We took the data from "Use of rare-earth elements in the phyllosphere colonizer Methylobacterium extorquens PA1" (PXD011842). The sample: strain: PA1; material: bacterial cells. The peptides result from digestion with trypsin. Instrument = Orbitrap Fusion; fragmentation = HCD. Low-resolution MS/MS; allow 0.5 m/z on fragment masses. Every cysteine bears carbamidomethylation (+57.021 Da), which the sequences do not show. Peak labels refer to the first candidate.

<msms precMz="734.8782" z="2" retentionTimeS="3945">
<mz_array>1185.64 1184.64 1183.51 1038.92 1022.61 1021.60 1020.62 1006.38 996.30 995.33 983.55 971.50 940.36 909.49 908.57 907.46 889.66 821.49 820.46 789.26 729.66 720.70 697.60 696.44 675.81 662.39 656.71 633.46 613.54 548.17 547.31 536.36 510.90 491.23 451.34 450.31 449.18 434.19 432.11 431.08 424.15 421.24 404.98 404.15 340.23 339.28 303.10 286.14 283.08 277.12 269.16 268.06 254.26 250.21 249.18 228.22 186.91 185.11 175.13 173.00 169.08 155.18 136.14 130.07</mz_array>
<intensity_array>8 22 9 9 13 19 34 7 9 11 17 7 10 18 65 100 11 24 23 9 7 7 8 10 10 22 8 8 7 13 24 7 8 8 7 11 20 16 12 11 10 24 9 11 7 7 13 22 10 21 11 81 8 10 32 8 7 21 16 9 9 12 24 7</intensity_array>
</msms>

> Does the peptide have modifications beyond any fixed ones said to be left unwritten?
No, none.

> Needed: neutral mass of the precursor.
Using (m/z − 1.00728) × 2, the mass is 1467.742 Da.

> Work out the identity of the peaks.
175.13 -> y1 +R, 303.10 -> y2 +Q, 434.19 -> y3 +M, 547.31 -> y4 +L, 662.39 -> y5 +D, 820.46 -> y7 +SA, 907.46 -> y8 +S, 1020.62 -> y9 +I, 510.90 -> y9(2+), 1183.51 -> y10 +Y, 173.00 -> b2 +AT, 286.14 -> b3 +L, 449.18 -> b4 +Y, 155.18 -> b2-H2O, 268.06 -> b3-H2O, 431.08 -> b4-H2O, 421.24 -> a4, 136.14 -> immonium Y, 908.57 -> y8 13C, 1021.60 -> y9 13C

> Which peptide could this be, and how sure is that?
ATLYISSADLMQR (confidence 99%)

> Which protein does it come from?
Polyphosphate kinase (ppk, A0A1S1P539), residues 685 to 697.

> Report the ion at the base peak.
Ion: y8. m/z: 907.46. Corresponds to the last 8 residues (SSADLMQR), charge 1+.

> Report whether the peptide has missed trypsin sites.
No missed cleavages.